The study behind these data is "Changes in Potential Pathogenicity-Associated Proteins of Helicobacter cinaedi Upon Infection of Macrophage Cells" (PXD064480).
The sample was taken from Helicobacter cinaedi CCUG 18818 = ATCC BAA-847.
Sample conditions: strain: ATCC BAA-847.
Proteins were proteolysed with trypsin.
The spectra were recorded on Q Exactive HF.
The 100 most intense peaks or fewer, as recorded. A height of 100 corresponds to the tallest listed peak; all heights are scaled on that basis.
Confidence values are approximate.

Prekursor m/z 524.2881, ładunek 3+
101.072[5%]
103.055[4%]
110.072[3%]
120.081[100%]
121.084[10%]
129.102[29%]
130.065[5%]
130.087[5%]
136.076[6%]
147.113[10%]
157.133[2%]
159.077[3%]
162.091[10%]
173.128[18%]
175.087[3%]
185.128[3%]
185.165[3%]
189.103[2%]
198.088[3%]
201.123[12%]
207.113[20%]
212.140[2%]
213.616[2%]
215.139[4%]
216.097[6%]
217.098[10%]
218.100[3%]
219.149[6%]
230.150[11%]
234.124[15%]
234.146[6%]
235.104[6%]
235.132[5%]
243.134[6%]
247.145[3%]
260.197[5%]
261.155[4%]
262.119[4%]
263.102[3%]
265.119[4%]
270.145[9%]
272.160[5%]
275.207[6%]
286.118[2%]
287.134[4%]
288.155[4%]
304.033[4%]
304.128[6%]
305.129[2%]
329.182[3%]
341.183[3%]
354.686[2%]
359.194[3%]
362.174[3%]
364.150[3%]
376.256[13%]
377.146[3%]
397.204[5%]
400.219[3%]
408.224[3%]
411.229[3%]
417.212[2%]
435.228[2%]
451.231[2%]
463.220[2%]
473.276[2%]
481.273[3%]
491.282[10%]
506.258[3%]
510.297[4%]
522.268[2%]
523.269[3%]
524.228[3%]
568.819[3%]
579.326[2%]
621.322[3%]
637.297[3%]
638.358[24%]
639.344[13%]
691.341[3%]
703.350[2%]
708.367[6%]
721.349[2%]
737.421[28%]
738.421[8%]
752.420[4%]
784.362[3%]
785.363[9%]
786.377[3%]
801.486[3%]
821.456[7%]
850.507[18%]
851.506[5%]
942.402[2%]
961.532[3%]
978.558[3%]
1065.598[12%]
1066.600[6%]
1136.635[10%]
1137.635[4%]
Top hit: FSSLASQIVFDTKK, high
Mods: none
Elemental formula: C72H115N17O22
Precursor error: +1.4 ppm
Bond coverage: 11 of 13
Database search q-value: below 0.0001
Neutral mass: 1569.842 Da
Order taken from the database: F1-S2, S3-L4
Peak labels:
y1: 147.113
y2: 275.207
y3: 376.256
y4: 491.282
y5: 638.358
y6: 737.421
y7: 850.507
y8: 978.558
y9: 1065.598
y10: 1136.635
y10++: 568.819
b2: 235.104
b4: 435.228
b5: 506.258
b7: 721.349
y1-H2O: 129.102
y1-NH3: 130.087
y4-H2O: 473.276
y5-NH3: 621.322
y8-NH3: 961.532
y8-NH3++: 481.273
b2-H2O: 217.098
b3-H2O: 304.128
b4-H2O: 417.212
b7-H2O: 703.350
a2: 207.113
int(LA-CO): 157.133
int(AS): 159.077
int(SL-CO): 173.128
int(LA): 185.128
int(SQ-H2O): 198.088
int(SL): 201.123
int(TK-H2O): 212.140
int(SQ): 216.097
int(VF-CO): 219.149
int(TK): 230.150
int(VF): 247.145
int(FD): 263.102
int(SSL-H2O): 270.145
int(SLA): 272.160
int(ASQ): 287.134
int(SSL): 288.155
int(SQI): 329.182
int(SSLA): 359.194
int(VFD): 362.174
int(FDT): 364.150
int(LASQ): 400.219
int(VFDT): 463.220
Imm-Q: 101.072
Imm-F: 120.081
Imm-F iso1: 121.084
b2-H2O iso1: 218.100
b3-H2O iso1: 305.129
y6 iso1: 738.421
y7 iso1: 851.506
y9 iso1: 1066.600
y10 iso1: 1137.635
Probably co-isolated: NFFDNFNK, charge 2, m/z 523.24; its peaks: y2 261.155, b2 262.119, y3 408.224, y4 522.268, y5 637.297, y6 784.362